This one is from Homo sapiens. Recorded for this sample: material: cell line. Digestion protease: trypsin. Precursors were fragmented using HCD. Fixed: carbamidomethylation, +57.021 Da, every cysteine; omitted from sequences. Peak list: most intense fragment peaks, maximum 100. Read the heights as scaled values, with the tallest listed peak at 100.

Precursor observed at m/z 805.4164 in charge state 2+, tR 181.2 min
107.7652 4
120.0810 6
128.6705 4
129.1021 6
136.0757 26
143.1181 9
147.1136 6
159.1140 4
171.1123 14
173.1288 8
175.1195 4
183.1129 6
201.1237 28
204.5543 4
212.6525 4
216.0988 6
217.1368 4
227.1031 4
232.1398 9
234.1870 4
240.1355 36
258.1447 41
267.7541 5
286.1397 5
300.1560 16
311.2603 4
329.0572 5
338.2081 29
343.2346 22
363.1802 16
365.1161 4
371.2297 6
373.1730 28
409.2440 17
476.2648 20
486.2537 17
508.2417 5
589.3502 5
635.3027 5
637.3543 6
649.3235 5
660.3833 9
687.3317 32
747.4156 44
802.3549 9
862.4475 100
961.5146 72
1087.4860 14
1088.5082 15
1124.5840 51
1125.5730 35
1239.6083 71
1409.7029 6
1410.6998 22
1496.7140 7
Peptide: ISGLDYVDSALLMGR (almost certain)
Mass error: +0.1 ppm
Explained intensity: 70%
Observed mass: 1608.818 Da
Ion assignments:
mz,ion
136.0757,imm(Y)
143.1181,int GL-CO
171.1123,int GL
173.1288,a2
175.1195,y1
183.1129,b2-H2O
201.1237,b2
232.1398,y2
240.1355,b3-H2O
258.1447,b3
286.1397,int GLD
343.2346,a4
363.1802,y3
371.2297,b4
373.1730,int SGLD
476.2648,y4
486.2537,b5
589.3502,y5
649.3235,b6
660.3833,y6
747.4156,y7
862.4475,y8
961.5146,y9
1124.5840,y10
1239.6083,y11
1409.7029,y13